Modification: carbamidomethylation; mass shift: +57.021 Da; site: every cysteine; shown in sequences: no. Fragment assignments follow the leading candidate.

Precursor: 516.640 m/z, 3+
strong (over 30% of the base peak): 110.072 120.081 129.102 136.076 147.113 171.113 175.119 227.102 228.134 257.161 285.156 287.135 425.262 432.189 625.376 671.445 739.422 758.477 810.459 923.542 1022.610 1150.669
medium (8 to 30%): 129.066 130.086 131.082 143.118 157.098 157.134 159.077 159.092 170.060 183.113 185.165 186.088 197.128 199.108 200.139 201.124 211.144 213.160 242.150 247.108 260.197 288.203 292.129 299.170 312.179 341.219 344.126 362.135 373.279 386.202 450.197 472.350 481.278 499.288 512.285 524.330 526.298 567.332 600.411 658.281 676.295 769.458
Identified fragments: H immonium (110.072), a2 (143.118), b2 (171.113), y1 (175.119), internal GAG (186.088), internal AGV (228.134), b3 (242.150), internal GVQ (285.156), internal ANT (287.135), b4 (299.170), y2 (312.179), internal QVL (341.219), internal ANTV (386.202), y3 (425.262), y4 (524.330), b6 (526.298), y6 (739.422), y7 (810.459), y9 (1022.610), y10 (1150.669)
Matches: {"IGAGVQVLANTVLHR": 0.99}
Molecular formula: C68H118N22O19
Matched intensity: 40%
Bonds covered: 11 of 14
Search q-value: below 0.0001
Protein match: UDP-3-O-(3-hydroxymyristoyl) glucosamine N-acyltransferase (MXAN_7120, Q1CWJ0)
Taxon: Myxococcus xanthus
Measured neutral mass: 1546.898 Da
Probable co-eluting peptide: QYSAPEISAQVLLK (3+, m/z 516.29): y1 (147.113), y2 (260.197), b2 (292.129), y3 (373.279), b4 (450.197), y4 (472.350), y5 (600.411), y6 (671.445), b6 (676.295), y7 (758.477)

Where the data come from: Taxonomy: Myxococcus xanthus DK 1622. Experimental condition: strain: DK1622 derivative. Proteins were proteolysed with trypsin. The spectra were recorded on Q Exactive.